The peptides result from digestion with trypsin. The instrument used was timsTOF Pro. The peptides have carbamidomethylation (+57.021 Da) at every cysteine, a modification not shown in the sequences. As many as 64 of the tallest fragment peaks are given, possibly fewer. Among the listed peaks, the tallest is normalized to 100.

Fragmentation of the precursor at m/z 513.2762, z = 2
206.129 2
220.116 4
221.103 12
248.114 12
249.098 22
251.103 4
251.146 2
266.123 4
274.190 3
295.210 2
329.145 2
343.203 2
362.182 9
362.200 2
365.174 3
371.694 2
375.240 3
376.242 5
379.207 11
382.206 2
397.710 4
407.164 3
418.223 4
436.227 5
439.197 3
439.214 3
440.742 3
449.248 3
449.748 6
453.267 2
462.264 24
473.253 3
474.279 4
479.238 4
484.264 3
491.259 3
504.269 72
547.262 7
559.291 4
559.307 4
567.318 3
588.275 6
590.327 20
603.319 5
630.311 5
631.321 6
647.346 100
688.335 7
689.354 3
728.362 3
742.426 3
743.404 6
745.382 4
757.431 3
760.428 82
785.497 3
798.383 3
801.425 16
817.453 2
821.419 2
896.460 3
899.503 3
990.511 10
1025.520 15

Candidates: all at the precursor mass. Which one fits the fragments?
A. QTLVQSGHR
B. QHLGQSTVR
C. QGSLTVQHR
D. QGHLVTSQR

Choice B (QHLGQSTVR). Matched b and y ions: 2 for A, 10 for B, 1 for C and 5 for D.

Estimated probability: 0.99
Fragment matches: {"y6": 647.346, "y7": 760.428, "prec-H2O++": 504.269, "y4": 462.264, "b2-NH3": 249.098, "y5": 590.327, "b2-H2O": 248.114, "b3": 379.207, "b3-NH3": 362.182, "b5-NH3": 547.262, "y7-NH3": 743.404, "y6-NH3": 630.311, "b4": 436.227, "b4-H2O": 418.223, "b2": 266.123, "y8++": 449.248, "y3": 375.240, "y7-H2O": 742.426, "y8-NH3++": 440.742, "y2": 274.190}